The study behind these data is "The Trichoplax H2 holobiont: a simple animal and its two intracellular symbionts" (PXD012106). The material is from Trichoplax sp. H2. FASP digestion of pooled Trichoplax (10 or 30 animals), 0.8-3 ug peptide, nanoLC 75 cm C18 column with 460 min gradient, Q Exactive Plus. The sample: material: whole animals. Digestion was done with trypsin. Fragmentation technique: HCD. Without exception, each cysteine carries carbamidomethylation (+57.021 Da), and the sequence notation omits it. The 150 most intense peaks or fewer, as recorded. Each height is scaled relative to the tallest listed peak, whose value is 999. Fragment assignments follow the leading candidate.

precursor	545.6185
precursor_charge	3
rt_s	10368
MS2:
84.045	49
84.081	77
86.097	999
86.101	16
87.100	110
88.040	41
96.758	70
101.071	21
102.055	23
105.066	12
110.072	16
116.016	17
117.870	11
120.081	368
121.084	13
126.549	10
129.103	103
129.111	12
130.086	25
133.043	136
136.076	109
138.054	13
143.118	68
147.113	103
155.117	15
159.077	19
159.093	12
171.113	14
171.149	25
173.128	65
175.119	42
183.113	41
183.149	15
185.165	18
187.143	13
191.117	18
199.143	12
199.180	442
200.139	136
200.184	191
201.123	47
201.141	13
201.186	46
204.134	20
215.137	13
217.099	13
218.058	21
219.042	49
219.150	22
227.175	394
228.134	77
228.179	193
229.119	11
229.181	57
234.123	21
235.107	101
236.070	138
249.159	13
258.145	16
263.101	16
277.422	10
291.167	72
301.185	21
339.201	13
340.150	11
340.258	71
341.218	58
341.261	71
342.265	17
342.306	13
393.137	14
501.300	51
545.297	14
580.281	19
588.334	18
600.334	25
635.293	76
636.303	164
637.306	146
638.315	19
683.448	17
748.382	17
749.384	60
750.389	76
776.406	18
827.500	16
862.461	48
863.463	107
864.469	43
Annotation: y1 +K at 147.113 | y5 at 501.300 | y6 +S at 588.334 | y8 +ST at 776.406 | b2 +NL at 228.134 | b3 +L at 341.218 | y1-H2O at 129.103 | y1-NH3 at 130.086 | a2 at 200.139 | internal ASV at 258.145 | internal LLL at 340.258 | immonium K-NH3 at 84.081 | immonium L/I at 86.097 | immonium C(cam) at 133.043 | immonium L/I isotope at 87.100 | a2 isotope at 201.141
Peptide call: NLLLSCASSTSPASVK [fairly confident]
Modifications: only the fixed ones
Molecular formula: C68H119N19O25S
Matched intensity: 33%
Cleavages seen: 6 of 15
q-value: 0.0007
Protein match: Perlecan-like perl 1 protein (perl 1, A0A0F6QN00)
Protein positions: 4609-4624